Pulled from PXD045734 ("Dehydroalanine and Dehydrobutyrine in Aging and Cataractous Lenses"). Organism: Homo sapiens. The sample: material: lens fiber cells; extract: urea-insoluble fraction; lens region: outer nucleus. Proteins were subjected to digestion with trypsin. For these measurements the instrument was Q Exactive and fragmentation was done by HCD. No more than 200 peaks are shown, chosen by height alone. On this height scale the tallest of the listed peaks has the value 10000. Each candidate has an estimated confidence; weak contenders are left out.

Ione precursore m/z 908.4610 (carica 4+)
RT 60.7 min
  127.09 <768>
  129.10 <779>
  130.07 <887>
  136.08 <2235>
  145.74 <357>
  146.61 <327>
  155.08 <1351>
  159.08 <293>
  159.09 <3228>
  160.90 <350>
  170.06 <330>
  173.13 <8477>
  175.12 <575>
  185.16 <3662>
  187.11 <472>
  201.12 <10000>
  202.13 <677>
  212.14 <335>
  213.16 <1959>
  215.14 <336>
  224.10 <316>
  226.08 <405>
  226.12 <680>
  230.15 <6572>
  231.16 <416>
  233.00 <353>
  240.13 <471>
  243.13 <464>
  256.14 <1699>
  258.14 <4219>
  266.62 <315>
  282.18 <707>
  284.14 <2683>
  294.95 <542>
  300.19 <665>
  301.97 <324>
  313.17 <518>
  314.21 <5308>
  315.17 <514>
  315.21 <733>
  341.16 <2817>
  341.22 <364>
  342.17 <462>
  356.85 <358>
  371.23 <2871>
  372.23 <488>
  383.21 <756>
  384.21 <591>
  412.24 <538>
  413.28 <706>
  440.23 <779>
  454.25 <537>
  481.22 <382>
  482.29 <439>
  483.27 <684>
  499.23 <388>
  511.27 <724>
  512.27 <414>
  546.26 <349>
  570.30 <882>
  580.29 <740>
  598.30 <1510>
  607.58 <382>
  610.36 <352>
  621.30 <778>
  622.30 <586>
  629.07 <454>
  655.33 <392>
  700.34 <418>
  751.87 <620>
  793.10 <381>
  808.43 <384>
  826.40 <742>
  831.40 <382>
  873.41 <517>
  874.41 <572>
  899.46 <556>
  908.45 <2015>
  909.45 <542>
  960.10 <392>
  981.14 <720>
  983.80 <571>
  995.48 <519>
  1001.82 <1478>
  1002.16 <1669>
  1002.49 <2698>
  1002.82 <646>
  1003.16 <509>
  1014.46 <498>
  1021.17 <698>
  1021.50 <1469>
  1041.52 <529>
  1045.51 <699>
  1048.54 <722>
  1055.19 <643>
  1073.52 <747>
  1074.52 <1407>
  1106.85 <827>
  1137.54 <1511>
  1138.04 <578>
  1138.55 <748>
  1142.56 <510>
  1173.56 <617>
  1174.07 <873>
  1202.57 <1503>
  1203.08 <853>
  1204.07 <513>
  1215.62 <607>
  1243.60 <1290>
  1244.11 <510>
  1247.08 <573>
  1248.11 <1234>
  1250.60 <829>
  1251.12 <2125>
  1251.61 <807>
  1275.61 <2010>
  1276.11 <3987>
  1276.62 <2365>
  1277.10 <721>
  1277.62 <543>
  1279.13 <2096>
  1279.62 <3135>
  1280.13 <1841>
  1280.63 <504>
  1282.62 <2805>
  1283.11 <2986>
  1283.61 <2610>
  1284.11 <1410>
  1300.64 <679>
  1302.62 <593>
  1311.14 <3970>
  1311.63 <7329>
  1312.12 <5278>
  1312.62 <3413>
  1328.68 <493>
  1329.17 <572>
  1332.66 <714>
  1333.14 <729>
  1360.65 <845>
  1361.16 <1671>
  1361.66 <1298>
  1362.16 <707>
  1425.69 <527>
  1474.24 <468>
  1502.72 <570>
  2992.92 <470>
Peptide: SIIVSAGPWVAFEQSNFRGEM(ox)FILEK(cam)GEYPR (confidence 25%); SIIVSAGPWVAFEQSNFRGEM(ox)FILE(cam)KGEYPR (confidence 10%)
The site of the modification is ambiguous.
Neutral mass: 3629.815 Da
What each peak is for the leading candidate: imm(Y) 136.08, imm(W) 159.09, a2 173.13, y1 175.12, b2 201.12, b2 isotope 202.13, AGP internal 226.12, VSA-18 internal 240.13, VSA internal 258.14, IVS-18 internal 282.18, IVS internal 300.19, b3 314.21, VSAG internal 315.17, b3 isotope 315.21, IVSA internal 371.23, IVSA internal isotope 372.23, PWV internal 383.21, b4 413.28, GPWV internal 440.23, b5-18 482.29, y4-18 546.26, b7-18 610.36, y5 621.30, y5 isotope 622.30, y21^3+ 874.41, y14^2+ 899.46, precursor^4+ 908.45, y24^3+ 1001.82, y24^3+ isotope 1002.16, y24^3+ 2nd isotope 1002.49, y24^3+ 3rd isotope 1002.82, y16-17^2+ 1021.50, y17-64^2+ 1041.52, y8 1048.54, y17^2+ 1073.52, y18^2+ 1137.54, y18^2+ isotope 1138.04, y18^2+ 2nd isotope 1138.55, y20-64^2+ 1243.60, y20-64^2+ isotope 1244.11, y20^2+ 1275.61, y20^2+ isotope 1276.11, y20^2+ 2nd isotope 1276.62, y21-64^2+ 1279.13, y21-64^2+ isotope 1279.62, y21-64^2+ 2nd isotope 1280.13, y21-64^2+ 3rd isotope 1280.63, y21-17^2+ 1302.62, y21^2+ 1311.14, y22^2+ 1360.65, y22^2+ isotope 1361.16, y22^2+ 2nd isotope 1361.66, y22^2+ 3rd isotope 1362.16